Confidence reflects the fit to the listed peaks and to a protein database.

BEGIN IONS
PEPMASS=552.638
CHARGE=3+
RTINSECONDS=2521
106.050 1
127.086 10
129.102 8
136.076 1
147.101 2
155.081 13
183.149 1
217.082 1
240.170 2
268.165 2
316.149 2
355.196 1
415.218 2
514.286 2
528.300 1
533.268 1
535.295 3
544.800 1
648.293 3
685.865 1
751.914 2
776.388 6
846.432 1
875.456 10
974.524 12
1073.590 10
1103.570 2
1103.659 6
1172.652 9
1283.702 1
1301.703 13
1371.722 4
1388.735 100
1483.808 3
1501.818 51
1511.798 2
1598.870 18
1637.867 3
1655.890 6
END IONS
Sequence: GPISEVVVVKDRETQ - 99%
Mods: none | Chemical formula: C71H122N20O25 | Backbone bonds with an ion: 11 of 14 | Protein match: RNA binding motif protein 3 (RBM3, F6RBQ9) | Protein positions: 30-44
Assignments:
* 533.27 = y4
* 648.29 = y5 +D
* 776.39 = y6 +K
* 875.46 = y7 +V
* 974.52 = y8 +V
* 1073.59 = y9 +V
* 1172.65 = y10 +V
* 1301.70 = y11 +E
* 1388.74 = y12 +S
* 1501.82 = y13 +I
* 1598.87 = y14 +P
* 155.08 = b2 +GP
* 268.17 = b3 +I
* 355.20 = b4 +S
* 528.30 = y9-18^2
* 1283.70 = y11-18
* 685.87 = y12-18^2
* 1483.81 = y13-18
* 127.09 = a2
* 240.17 = a3
* 1655.89 = p
* 217.08 = internal SE
* 316.15 = internal SEV
* 415.22 = internal SEVV

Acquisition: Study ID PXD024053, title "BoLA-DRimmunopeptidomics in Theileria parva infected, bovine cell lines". Species of origin: Bos taurus. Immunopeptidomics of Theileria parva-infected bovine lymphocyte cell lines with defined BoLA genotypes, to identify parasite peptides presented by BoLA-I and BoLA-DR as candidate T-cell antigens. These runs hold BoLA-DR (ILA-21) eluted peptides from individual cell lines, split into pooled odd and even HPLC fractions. Enzyme: none (no digestion step).